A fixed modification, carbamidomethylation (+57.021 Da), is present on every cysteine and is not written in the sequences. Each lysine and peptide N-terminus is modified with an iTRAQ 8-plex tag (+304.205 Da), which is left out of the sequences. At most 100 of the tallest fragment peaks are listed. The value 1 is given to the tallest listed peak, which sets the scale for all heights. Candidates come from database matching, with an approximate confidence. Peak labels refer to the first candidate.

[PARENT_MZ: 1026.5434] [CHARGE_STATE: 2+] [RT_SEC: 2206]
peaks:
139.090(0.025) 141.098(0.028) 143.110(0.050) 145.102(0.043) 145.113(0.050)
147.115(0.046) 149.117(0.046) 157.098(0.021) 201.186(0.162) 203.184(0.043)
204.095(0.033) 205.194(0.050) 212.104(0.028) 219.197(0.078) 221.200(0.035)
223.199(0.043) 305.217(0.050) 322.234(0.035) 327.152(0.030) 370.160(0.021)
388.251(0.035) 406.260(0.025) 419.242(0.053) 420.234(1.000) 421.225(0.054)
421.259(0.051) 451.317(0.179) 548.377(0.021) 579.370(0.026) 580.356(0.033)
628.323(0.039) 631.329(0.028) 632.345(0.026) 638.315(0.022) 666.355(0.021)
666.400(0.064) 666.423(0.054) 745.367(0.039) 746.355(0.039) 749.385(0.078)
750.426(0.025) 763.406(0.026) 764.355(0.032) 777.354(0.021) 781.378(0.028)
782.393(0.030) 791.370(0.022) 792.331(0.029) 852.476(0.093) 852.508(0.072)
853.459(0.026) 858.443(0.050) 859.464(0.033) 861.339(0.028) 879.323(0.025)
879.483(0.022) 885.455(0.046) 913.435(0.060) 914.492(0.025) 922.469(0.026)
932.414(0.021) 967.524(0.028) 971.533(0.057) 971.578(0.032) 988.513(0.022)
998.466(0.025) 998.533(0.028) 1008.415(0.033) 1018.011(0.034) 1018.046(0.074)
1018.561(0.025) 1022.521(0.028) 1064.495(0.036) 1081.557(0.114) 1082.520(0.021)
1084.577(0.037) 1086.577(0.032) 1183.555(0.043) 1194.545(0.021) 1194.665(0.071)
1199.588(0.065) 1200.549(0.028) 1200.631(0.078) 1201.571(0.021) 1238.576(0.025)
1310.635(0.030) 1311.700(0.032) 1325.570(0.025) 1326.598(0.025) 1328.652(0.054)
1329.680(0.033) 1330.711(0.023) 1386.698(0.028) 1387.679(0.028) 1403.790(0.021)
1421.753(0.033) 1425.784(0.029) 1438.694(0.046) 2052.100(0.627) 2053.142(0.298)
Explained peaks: 420.23 -> b1+, 451.32 -> y1+, 579.37 -> y2+, 631.33 -> b3+, 666.36 -> int PNNLLN, 666.40 -> y3+, 745.37 -> b4+, 852.48 -> y4+, 858.44 -> b5+, 967.52 -> y5+, 971.53 -> b6+, 1018.05 -> p-NH3++, 1081.56 -> y6+, 1183.56 -> b8-NH3+, 1194.67 -> y7+, 1200.63 -> b8+, 1386.70 -> b9+, 1421.75 -> y9+
Call: DPNNLLNDWSQK, 99%
Mods: only the fixed ones; Chemical formula: C76[13C]14H142N24[15N]2O28; Mass error: -8.5 ppm; Bonds covered: 10 of 11; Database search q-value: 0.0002; Protein: PCI domain-containing protein (PSMD12, A0ABI8A307); Species: Felis catus; Measured neutral mass: 2051.072 Da; Residues the ladder does not order: P2-N3

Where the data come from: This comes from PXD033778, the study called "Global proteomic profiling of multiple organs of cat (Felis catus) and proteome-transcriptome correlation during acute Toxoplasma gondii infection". Sample source (organism): Felis catus. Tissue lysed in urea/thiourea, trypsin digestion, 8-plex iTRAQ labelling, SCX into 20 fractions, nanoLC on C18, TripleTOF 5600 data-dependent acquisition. Protease for the digest: trypsin. Spectra were acquired on TripleTOF 5600.